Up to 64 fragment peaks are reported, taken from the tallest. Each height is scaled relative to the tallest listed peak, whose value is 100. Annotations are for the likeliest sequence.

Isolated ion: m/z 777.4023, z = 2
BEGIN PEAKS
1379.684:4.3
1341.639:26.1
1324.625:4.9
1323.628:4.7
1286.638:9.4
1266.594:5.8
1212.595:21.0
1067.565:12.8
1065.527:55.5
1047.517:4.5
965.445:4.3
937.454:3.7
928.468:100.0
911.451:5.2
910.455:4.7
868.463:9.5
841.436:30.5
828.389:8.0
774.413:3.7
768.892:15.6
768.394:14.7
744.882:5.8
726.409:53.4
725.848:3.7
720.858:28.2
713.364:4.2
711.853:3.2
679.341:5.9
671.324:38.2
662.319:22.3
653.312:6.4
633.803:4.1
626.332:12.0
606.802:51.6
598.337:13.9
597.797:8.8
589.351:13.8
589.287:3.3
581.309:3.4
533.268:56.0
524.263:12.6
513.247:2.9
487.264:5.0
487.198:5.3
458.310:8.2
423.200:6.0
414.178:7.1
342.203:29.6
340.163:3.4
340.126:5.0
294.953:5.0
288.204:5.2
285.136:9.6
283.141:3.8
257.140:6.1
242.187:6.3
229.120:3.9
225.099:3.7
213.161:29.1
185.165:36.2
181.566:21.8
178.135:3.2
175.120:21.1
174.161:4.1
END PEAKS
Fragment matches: [(175.12, "y1 +R"), (288.20, "y2 +I"), (458.31, "y3 +K[+42.0106]"), (589.35, "y4 +M"), (726.41, "y5 +H"), (841.44, "y6 +D"), (928.47, "y7 +S"), (1065.53, "y8 +H"), (533.27, "y8 2+"), (1212.60, "y9 +F"), (606.80, "y9 2+"), (1341.64, "y10 +E"), (671.32, "y10 2+"), (720.86, "y11 2+ +V"), (213.16, "b2 +IV"), (342.20, "b3 +E"), (626.33, "b5 +FH"), (713.36, "b6 +S"), (828.39, "b7 +D"), (965.45, "b8 +H"), (1266.59, "b10 +MK[+42.0106]"), (633.80, "b10 2+"), (1379.68, "b11 +I"), (910.46, "y7-H2O"), (911.45, "y7-NH3"), (1047.52, "y8-H2O"), (524.26, "y8-H2O 2+"), (597.80, "y9-H2O 2+"), (1323.63, "y10-H2O"), (1324.63, "y10-NH3"), (662.32, "y10-H2O 2+"), (711.85, "y11-H2O 2+"), (185.17, "a2"), (598.34, "a5"), (937.45, "a8"), (768.39, "precursor-H2O 2+"), (768.89, "precursor-NH3 2+"), (225.10, "internal HS"), (229.12, "internal VE"), (257.14, "internal FH-CO"), (285.14, "internal FH"), (340.13, "internal HSD"), (414.18, "internal EFH"), (487.20, "internal FHSD"), (513.25, "internal VEFH")]
Best hit: IVEFHSDHMK[+42.0106]IR 99%
Formula: C69H108N20O19S; Monoisotopic mass: 1552.7820 Da; Error: +5.2 ppm; Intensity explained: 87%; Species: Saccharomyces cerevisiae; Measured neutral mass: 1552.790 Da; Order taken from the database: none

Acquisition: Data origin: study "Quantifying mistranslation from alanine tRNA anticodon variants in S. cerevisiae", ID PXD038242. Sample species: Saccharomyces cerevisiae. Experimental condition: material: cells; medium: medium lacking leucine and uracil. Digestion: trypsin. The mass spectrometer used was Orbitrap Eclipse, with HCD as the fragmentation method.